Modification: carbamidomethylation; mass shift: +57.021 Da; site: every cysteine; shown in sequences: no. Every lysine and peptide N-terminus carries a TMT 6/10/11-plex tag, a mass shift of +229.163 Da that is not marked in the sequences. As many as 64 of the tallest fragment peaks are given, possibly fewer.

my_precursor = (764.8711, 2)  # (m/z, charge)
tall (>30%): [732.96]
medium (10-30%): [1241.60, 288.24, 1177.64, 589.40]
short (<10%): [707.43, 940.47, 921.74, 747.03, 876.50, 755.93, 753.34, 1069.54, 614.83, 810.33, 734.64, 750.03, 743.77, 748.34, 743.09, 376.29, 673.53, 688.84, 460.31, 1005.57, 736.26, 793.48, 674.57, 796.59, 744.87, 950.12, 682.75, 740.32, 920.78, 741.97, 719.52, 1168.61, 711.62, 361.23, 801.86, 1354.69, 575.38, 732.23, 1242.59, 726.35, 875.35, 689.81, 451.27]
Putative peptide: MIDM[Oxidation]GFEGDIR [98%]
Calculated mass: 1527.7264 Da | Precursor mass error: +0.8 ppm | Explained intensity: 25% | Bond coverage: 3 of 10 | Taxon: Homo sapiens | Precursor neutral mass: 1527.728 Da | Order not fixed by the main ion series: M1-E7, G8-D9
Fragment matches:
288.24	y_2
460.31	y_4
589.40	b_3 or y_5
755.93	precursor-H2O^2
1069.54	b_7
1241.60	b_9
1242.59	b_9+i
1354.69	b_10

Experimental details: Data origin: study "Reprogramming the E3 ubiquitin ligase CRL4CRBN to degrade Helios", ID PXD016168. The specimen is from Homo sapiens. Sample details: run type: fraction series; strain: Jurkat; material: cells; health: T-cell acute lymphoblastic leukemia cell line; time: 4 hours; tmt channels: vehicle (DMSO) x3, ALV1 1 µM, ALV2 1 µM; fraction: 14. Proteins were cut into peptides with trypsin. These are CID spectra acquired on Orbitrap Fusion Lumos. Fragment masses are of low resolution, good to about 0.5 m/z.